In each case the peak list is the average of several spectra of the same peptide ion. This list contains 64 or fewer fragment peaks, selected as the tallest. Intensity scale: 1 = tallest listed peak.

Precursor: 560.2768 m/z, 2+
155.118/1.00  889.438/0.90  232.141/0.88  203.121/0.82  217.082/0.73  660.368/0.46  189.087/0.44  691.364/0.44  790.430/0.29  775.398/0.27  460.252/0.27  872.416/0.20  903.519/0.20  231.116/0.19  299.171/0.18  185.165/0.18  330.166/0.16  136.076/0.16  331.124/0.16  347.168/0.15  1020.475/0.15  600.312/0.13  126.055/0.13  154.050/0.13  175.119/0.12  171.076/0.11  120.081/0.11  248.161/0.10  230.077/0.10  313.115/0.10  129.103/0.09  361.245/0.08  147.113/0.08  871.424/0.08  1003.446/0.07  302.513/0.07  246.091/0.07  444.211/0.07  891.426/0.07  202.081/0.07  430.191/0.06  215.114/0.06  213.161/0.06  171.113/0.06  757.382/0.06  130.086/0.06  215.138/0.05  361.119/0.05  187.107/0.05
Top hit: VMNDTVLDGR (high, 99%)
Formula: C45H78N14O17S; Intensity explained: 64%; Backbone bonds with an ion: 8 of 9; Protein match: L-asparaginase 2 (ansB, P00805); Stretches of unproven order: T5-V6
Peak labels:
175.12 → y1
185.17 → int(VL-CO)
189.09 → int(DT-CO)
202.08 → int(ND-CO)
203.12 → a2
213.16 → int(VL)
215.11 → y2-NH3
217.08 → int(DT)
230.08 → int(ND)
231.12 → b2
232.14 → y2
246.09 → int(MN)
313.12 → int(NDT-H2O)
331.12 → int(NDT)
347.17 → y3
361.12 → int(MND)
430.19 → int(NDTV)
460.25 → y4
660.37 → y6
757.38 → y7-H2O
775.40 → y7
871.42 → y8-H2O
872.42 → y8-NH3
889.44 → y8
1003.45 → y9-NH3
1020.48 → y9

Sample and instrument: The sample analysed here came from Escherichia coli. Fragmentation mode: HCD.